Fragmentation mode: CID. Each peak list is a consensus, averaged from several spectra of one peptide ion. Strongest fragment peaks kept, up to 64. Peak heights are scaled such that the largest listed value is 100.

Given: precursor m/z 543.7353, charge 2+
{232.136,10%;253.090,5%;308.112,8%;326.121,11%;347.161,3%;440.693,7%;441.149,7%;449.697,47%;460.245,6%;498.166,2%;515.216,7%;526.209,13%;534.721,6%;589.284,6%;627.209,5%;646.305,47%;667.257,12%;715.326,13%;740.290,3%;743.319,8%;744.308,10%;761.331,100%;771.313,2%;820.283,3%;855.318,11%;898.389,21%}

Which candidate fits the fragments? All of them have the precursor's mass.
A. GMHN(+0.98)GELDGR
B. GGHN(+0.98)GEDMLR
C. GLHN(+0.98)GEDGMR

Which one? A, GMHN(+0.98)GELDGR.

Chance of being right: 99%
Peak assignments:
232.136: y2
347.161: y3
460.245: y4
589.284: y5
646.305: y6
761.331: y7
898.389: y8
449.697: y8^2
515.216: y9^2
326.121: b3
441.149: b4
498.166: b5
627.209: b6
740.290: b7
855.318: b8
743.319: y7-H2O
744.308: y7-NH3
440.693: y8-H2O^2
308.112: b3-H2O
534.721: precursor-H2O^2
253.090: internal HN(+0.98)